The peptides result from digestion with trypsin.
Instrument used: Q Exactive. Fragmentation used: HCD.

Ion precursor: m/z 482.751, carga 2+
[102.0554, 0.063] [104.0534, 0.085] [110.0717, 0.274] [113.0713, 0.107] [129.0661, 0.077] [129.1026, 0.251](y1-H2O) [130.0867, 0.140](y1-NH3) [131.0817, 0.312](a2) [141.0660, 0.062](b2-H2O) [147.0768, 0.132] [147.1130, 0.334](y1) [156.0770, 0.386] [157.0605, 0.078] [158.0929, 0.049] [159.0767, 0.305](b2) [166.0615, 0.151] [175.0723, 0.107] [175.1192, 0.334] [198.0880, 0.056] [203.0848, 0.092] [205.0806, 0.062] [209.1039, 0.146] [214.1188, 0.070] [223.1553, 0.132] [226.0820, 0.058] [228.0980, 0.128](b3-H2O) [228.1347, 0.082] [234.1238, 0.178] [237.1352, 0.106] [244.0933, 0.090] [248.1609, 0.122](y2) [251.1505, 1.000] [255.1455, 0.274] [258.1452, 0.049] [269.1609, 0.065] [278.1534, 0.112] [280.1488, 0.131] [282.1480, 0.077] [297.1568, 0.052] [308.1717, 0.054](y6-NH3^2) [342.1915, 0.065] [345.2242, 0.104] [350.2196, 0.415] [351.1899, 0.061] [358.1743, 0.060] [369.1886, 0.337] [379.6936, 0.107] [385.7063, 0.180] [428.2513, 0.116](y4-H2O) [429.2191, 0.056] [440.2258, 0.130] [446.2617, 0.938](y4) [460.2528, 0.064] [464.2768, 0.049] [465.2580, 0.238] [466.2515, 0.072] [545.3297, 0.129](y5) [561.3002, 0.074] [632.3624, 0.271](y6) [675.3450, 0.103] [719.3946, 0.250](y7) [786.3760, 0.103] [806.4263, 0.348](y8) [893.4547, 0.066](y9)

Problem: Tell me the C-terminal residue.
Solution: K, lysine.

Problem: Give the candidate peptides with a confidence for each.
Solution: ASSSSVPTTK (0.99)

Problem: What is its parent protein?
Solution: Methylmalonate-semialdehyde/malonate-semialdehyde dehydrogenase [acylating], mitochondrial (ALDH6A1, A0A8V0XYN4, Gallus gallus), residues 35 to 44.